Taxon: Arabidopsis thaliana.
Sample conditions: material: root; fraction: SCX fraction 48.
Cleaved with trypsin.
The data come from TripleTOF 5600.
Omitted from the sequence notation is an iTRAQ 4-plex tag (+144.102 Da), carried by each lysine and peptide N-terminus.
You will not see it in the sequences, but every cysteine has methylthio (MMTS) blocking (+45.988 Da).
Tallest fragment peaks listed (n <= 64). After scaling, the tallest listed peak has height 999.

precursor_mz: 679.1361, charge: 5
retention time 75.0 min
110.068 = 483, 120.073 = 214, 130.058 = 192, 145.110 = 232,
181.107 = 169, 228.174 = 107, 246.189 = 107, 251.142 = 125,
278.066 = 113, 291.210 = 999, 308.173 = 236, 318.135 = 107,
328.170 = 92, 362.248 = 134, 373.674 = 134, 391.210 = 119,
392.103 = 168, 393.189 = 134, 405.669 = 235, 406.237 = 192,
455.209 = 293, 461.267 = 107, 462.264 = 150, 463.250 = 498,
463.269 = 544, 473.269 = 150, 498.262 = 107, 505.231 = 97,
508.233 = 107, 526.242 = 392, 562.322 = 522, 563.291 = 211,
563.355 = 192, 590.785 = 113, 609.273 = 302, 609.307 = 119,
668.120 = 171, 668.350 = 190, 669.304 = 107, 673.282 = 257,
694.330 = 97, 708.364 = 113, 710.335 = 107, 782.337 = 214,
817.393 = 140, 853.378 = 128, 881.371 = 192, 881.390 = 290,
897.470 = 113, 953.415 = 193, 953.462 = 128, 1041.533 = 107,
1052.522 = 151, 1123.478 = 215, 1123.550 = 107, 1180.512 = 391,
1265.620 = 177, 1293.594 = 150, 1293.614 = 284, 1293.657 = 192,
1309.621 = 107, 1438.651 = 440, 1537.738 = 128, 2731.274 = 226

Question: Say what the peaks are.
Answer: imm. H = 110.07; tag ion = 145.11; y(1)+ = 291.21; b(1)+ = 308.17; b(2)-CH4SO+ = 391.21; int. NCQ = 392.10; b(5)++ = 405.67; y(2)+ = 406.24; b(2)+ = 455.21; y(3)+ = 463.27; b(3)-H2O+ = 508.23; b(3)+ = 526.24; y(4)+ = 562.32; b(4)+ = 673.28; a(6)+ = 853.38; b(6)+ = 881.37; b(8)+ = 1123.48; b(9)+ = 1180.51; b(10)+ = 1293.61; b(22)+ = 2731.27

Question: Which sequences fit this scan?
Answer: YM[Oxidation]AM[Oxidation]HAIEGIPTNCQILHVEQEVVGDK [almost certain, 99%]

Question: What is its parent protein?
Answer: ABC transporter F family member 3 (ABCF3, Q8H0V6), residues 219 to 245 (not unique: other genes encoding it, 2).

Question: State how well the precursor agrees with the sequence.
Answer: Against the calculated m/z of 679.1338, the error is +3.4 ppm.